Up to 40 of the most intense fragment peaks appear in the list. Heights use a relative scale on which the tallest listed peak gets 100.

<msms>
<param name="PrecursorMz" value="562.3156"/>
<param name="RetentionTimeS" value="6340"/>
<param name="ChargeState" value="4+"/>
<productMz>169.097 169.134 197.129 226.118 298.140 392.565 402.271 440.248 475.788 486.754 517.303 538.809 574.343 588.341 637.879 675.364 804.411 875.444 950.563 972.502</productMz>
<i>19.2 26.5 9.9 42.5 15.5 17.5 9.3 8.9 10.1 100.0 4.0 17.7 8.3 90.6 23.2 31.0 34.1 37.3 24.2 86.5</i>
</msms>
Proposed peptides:
1) PVKDPSKVVPQVPAESADAALK 99%
PTMs: none | Calculated monoisotopic mass: 2245.2318 Da | Intensity explained: 96% | From protein: Carbonic anhydrase (cynT, Q88RM9) | Protein positions: 2-23 | Species: Pseudomonas putida | Measured neutral mass: 2245.233 Da
Ions assigned:
- internal PA, 169.097
- a2+, 169.134
- b2+, 197.129
- internal PQ, 226.118
- internal PAE, 298.140
- b11+++, 392.565
- y4+, 402.271
- b4+, 440.248
- b9++, 475.788
- y10++, 486.754
- y5+, 517.303
- y6+, 588.341
- b12++, 637.879
- y7+, 675.364
- y8+, 804.411
- y9+, 875.444
- b9+, 950.563
- y10+, 972.502

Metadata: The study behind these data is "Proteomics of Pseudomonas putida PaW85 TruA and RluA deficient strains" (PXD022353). Material from Pseudomonas putida KT2440 was analysed. Sample conditions: strain: PaW85 (KT2440 isogenic); material: whole cells; genotype: wild type; medium: M9 glucose + casamino acids; time: mid-log phase. Protein digestion was performed with trypsin. Instrument: LTQ Orbitrap XL.